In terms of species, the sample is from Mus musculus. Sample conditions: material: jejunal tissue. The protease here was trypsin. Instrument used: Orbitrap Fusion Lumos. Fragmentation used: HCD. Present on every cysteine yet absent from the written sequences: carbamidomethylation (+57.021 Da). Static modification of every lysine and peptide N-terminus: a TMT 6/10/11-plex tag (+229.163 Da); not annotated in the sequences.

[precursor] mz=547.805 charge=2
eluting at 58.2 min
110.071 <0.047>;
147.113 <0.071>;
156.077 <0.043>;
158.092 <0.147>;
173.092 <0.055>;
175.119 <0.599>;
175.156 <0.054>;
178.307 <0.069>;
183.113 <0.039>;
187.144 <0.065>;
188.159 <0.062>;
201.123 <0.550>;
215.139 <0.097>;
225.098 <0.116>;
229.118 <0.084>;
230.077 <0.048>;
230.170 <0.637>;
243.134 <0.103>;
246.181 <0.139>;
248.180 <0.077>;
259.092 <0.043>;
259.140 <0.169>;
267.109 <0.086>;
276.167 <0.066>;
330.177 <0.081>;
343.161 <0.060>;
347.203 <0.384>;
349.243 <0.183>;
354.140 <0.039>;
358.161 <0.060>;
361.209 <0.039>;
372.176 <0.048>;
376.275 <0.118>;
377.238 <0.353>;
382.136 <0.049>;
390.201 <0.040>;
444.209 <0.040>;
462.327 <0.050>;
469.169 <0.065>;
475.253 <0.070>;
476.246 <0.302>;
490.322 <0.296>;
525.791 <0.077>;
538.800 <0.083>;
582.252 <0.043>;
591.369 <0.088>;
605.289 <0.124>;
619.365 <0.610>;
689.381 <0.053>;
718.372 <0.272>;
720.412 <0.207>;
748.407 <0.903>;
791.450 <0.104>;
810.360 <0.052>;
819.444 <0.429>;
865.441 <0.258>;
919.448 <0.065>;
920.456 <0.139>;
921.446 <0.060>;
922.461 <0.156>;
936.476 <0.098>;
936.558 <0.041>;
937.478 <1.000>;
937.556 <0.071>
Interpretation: FLEEATR
Posterior probability: 0.99
Runners-up: none
Modified residues: only the fixed ones
Bond coverage: 6 of 6
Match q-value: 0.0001
Protein: Carbamoyl-phosphate synthase [ammonia], mitochondrial (Cps1, Q8C196)
Location: 1151-1157
Species: Mus musculus
Order taken from the database: none
Identified fragments:
- 175.119: y1
- 276.167: y2
- 347.203: y3
- 476.246: y4
- 605.289: y5
- 718.372: y6
- 377.238: b1
- 490.322: b2
- 619.365: b3
- 748.407: b4
- 819.444: b5
- 158.092: y1-NH3
- 259.140: y2-NH3
- 330.177: y3-NH3
- 349.243: a1
- 462.327: a2
- 591.369: a3
- 720.412: a4
- 791.450: a5
- 538.800: p-H2O^2
- 173.092: int. AT
- 215.139: int. LE-CO
- 243.134: int. LE
- 259.092: int. EE
- 372.176: int. LEE
- 230.170: intact tag